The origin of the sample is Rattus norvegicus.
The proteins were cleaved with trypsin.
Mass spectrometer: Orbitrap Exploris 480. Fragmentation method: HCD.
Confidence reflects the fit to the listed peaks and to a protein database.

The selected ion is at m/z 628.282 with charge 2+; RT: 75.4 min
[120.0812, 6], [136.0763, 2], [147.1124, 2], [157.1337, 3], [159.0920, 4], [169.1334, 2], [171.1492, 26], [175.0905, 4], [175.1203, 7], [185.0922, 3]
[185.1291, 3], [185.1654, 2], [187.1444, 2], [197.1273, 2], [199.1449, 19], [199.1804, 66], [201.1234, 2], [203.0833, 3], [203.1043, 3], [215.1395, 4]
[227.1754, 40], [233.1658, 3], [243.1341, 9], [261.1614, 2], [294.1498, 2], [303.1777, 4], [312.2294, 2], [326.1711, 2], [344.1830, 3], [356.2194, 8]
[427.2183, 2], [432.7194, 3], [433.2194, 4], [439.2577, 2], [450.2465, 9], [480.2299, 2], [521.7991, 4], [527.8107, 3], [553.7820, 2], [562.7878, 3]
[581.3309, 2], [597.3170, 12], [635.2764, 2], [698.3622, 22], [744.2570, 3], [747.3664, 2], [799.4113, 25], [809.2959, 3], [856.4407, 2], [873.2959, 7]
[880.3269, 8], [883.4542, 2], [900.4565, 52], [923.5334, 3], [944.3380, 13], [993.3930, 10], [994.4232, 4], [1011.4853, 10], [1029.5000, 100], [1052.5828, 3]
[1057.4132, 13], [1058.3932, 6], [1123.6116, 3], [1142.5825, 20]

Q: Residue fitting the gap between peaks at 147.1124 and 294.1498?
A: Gap 147.0374: methionine (M) with oxidation, residue mass 147.0354.

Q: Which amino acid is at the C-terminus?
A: Lysine, i.e. K.

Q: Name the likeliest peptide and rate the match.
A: VVLAEDC[Methylthio]WM[Oxidation]K (confidence 0.99)

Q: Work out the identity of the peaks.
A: 147.11 y1 +K; 294.15 y2 +M[Oxidation]; 480.23 y3 +W; 744.26 y5 +DC[Methylthio]; 873.30 y6 +E; 944.34 y7 +A; 1057.41 y8 +L; 199.14 b2 +VV; 312.23 b3 +L; 809.30 y6-CH4SO; 171.15 a2; 159.09 imm(W)
Probably co-isolated: ILETTTFFQR/2 at m/z 628.34, with 175.12 y1; 227.18 b2; 303.18 y2; 356.22 b3; 450.25 y3; 597.32 y4; 698.36 y5; 799.41 y6; 900.46 y7; 1029.50 y8; 1142.58 y9